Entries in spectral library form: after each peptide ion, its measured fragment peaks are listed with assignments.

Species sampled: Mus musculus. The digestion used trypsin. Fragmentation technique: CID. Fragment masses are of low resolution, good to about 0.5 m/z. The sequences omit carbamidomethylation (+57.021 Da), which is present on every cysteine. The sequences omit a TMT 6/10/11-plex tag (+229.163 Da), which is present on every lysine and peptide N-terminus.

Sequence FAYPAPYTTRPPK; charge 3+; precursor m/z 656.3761
230.2|6.9
349.2|4.8 a1
363.5|4.0
367.0|4.9
375.2|5.0
376.3|36.6 y1
377.2|22.3
448.2|14.0 b2
449.1|5.4 b2 isotope
462.1|7.5
463.4|9.1
473.3|11.4 y2
492.6|4.3
501.4|3.9
502.2|9.6
505.4|6.2
506.3|9.1
520.9|5.7
543.2|44.3
555.8|4.7
560.3|4.2
570.3|44.6 y3
571.3|13.7 y3 isotope
577.2|5.0
584.0|3.8
585.9|6.7
594.7|26.2 y8 2+
595.6|7.0
597.8|6.0
599.6|13.0
602.2|11.5
603.4|8.0
607.6|3.9
609.2|5.4
610.2|7.8
611.2|40.2 b3
612.4|19.2
614.4|10.5
619.1|10.6
621.2|23.5 b9 2+ or y9-H2O 2+
623.9|8.8
624.8|6.1
627.0|9.5
628.2|5.0
629.9|12.5
630.8|19.6 y9 2+
632.2|8.9
634.5|15.7
635.4|51.6
636.5|30.5
639.2|9.6
640.1|10.7
641.7|30.2
642.6|11.0
645.1|26.0
647.5|24.6
648.2|7.9
649.7|10.5
650.5|39.5 precursor-H2O 3+
651.8|4.4
663.8|3.9
672.1|7.9
677.0|7.9
679.1|83.7 y10 2+
680.9|10.8
681.5|11.5
685.8|11.3
692.6|6.8
699.3|33.4 b10 2+
700.2|21.5
714.5|4.1
715.5|4.5
727.8|4.1
736.2|5.2
737.2|9.7
738.7|3.8
745.4|22.5
754.5|5.0
760.6|30.9 y11 2+
779.2|24.1 b5
780.3|10.7 b5 isotope
787.2|8.4
796.1|57.2 y12 2+
797.1|5.6
798.0|6.0
805.6|5.0
825.3|3.9
844.5|4.0
869.7|23.2
870.5|4.5
896.8|5.9
897.8|4.0
904.9|20.9
906.0|100.0
907.1|59.8
908.2|4.1
937.7|4.3
964.3|4.0
965.1|9.2
1040.1|5.6
Confidence: high